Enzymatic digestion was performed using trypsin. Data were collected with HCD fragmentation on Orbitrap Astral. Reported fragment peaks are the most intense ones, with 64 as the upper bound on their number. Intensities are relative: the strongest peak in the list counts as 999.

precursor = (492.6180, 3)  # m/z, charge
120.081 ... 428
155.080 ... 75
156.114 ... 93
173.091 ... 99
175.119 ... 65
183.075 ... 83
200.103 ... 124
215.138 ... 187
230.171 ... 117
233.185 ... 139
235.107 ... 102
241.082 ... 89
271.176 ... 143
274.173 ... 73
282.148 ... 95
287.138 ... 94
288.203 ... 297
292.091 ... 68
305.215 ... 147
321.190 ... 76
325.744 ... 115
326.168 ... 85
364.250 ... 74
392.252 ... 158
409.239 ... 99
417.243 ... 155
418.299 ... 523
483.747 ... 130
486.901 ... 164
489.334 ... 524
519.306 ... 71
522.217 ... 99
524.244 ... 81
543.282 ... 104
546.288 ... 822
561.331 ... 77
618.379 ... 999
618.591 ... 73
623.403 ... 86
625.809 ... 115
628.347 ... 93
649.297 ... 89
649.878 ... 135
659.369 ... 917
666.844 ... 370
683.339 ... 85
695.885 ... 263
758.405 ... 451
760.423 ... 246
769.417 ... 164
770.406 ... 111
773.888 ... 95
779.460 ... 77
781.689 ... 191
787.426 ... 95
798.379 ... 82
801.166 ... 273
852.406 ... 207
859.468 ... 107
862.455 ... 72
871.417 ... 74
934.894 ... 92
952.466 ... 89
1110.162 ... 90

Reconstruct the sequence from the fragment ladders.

The uncharged mass of the precursor at m/z 492.6180 (3+) is 1474.832 Da.

Start at 19.018 (water plus a proton) and follow the y series from the C-terminus:
y1 175.119: +156.101 = R
y2 288.203: +113.084 = L/I
y3 417.243: +129.040 = E
y4 546.288: +129.045 = E
y5 659.369: +113.081 = L/I
y6 787.426: +128.057 = Q
Beyond the last y ion, up to the whole peptide (MH+): 688.41 = unidentified residues

b ladder (N-terminus first), start = proton (1.007):
b1 418.299: +417.292 = L/I with the terminal +304.21
b2 489.334: +71.035 = A
b3 618.379: +129.045 = E

From b 618.379, y 787.426 and the neutral mass: 71.04 = A

We match the spectrum to [TMTpro]-LAEAQIEELR, calculated mass 1474.832 Da. Telling L from I takes more than these masses.

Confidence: almost certain
Labelled peaks: b3 618.379; y5 659.369; y4 546.288; b2 489.334; b1 418.299; y2 288.203; y6-H2O 769.417; y3 417.243; intact tag 305.215; y2-NH3 271.176; int AQ 200.103; y6-NH3 770.406; y6 787.426; y1 175.119